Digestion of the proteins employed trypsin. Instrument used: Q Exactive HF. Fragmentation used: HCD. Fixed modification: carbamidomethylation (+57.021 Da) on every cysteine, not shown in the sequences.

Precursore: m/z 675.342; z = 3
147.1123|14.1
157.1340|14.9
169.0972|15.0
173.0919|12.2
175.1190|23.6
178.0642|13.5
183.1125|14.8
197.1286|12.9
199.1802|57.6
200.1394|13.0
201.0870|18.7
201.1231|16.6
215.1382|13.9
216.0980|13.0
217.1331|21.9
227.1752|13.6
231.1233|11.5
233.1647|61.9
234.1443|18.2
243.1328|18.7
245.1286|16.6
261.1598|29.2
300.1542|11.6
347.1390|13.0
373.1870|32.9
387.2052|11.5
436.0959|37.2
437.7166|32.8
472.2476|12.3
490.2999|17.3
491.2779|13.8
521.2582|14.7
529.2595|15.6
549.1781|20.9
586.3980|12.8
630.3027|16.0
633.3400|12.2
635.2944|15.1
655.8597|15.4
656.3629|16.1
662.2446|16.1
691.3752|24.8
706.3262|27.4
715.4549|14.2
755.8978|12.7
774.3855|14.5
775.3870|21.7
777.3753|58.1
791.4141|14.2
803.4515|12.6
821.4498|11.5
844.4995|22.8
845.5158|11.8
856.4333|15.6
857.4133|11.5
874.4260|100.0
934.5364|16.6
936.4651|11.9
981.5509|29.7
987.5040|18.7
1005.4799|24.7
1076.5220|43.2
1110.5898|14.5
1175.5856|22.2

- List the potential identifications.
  {"ALEEAEASLEHEEGKILR": "90%"}

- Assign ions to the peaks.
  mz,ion
157.1340,a2
175.1190,y1
491.2779,y8++
586.3980,y5
655.8597,y11++
656.3629,y11++ 13C
691.3752,y12++
715.4549,y6
755.8978,y13++
791.4141,y14++
844.4995,y7
981.5509,y8
1110.5898,y9

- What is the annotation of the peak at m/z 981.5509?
  The m/z 981.5509 peak is y8, meaning the last 8 residues (HEEGKILR), charge 1+.